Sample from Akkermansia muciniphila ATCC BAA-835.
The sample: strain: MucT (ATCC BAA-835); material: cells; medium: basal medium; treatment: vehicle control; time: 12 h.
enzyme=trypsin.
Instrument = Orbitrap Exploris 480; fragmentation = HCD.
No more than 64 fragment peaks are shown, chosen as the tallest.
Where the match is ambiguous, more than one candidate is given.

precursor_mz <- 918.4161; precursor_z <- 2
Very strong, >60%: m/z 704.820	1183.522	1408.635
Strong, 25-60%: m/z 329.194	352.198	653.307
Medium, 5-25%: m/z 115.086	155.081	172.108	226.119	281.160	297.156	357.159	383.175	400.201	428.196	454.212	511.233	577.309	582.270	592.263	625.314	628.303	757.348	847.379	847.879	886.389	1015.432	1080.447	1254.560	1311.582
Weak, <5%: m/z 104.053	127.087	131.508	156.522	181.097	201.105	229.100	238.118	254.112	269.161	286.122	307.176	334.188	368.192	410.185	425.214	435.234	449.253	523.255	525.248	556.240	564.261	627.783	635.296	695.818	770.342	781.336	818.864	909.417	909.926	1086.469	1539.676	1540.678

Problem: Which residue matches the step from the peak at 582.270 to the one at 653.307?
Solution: The gap is 71.037, which matches alanine (A), residue mass 71.037.

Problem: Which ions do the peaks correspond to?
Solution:
y3 +GPR 329.194
y6 +PSD 628.303
y7 +E 757.348
y8 +E 886.389
y9 +E 1015.432
y10 +A 1086.469
y11 +P 1183.522
y11^2 592.263
y12 +A 1254.560
y12^2 627.783
y13 +G 1311.582
y14 +P 1408.635
y14^2 704.820
y15 +M 1539.676
y15^2 770.342
y16^2 +P 818.864
y17^2 +G 847.379
b4 297.156
b5 +M 428.196
b6 +P 525.248
b7 +G 582.270
b8 +A 653.307
y14-H2O^2 695.818
b5-H2O 410.185
b7-H2O 564.261
b8-H2O 635.296
a2 115.086
a3 172.108
a4 269.161
a5 400.201
a8 625.314
p-H2O^2 909.417
int(GP-CO) 127.087
int(GP) 155.081
int(PM-CO) 201.105
int(AGP) 226.119
int(PM) 229.100
int(GPM) 286.122
int(AGPM) 357.159
int(GPMP) 383.175
int(PMPGA) 454.212
imm M 104.053
y17^2+i 847.879
p-H2O^2+i 909.926
y15+i 1540.678

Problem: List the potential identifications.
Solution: AAGPMPGAPAEEEPSDGPR (99%)

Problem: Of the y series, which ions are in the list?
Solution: y3, y6, y7, y8, y9, y10, y11, y12, y13, y14, y15, y16 and y17.

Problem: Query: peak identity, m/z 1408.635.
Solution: The ion at m/z 1408.635 is y14, corresponding to the last 14 residues (PGAPAEEEPSDGPR), charge 1+.